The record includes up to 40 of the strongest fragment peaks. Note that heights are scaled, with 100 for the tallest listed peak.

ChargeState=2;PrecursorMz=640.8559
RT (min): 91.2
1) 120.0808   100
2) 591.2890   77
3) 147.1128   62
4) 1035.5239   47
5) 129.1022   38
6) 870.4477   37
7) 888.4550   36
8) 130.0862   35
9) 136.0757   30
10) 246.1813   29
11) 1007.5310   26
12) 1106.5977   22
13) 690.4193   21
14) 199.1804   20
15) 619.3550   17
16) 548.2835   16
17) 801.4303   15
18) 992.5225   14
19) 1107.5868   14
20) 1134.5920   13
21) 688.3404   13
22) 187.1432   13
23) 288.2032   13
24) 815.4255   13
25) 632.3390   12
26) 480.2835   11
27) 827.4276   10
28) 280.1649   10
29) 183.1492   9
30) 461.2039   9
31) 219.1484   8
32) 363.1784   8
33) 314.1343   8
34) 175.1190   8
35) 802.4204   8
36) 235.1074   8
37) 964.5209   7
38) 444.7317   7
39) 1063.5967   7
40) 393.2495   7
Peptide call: [Carbamyl]-YRLDPLSFVK [85%]
Chemical formula: C60H93N15O16 | Calculated monoisotopic mass: 1279.6925 Da | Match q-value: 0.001 | Neutral mass: 1279.697 Da | Residues whose order the peaks leave open: Y1-R2, L3-D4
Ions assigned:
- 120.0808: Imm-F
- 129.1022: y1-H2O+
- 130.0862: y1-NH3+
- 136.0757: Imm-Y
- 147.1128: y1+
- 235.1074: int. SF
- 246.1813: y2+
- 363.1784: b2+
- 393.2495: y3+
- 444.7317: b7++
- 480.2835: y4+
- 591.2890: b4+
- 632.3390: parent-NH3++
- 688.3404: b5+
- 690.4193: y6+
- 801.4303: b6+
- 870.4477: b7-H2O+
- 888.4550: b7+
- 1007.5310: a8+
- 1035.5239: b8+
- 1106.5977: a9+
- 1134.5920: b9+

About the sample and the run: organism=Sporothrix sp. The proteins underwent trypsin digestion. Tandem mass spectra were obtained on Orbitrap Exploris 480 by means of HCD fragmentation.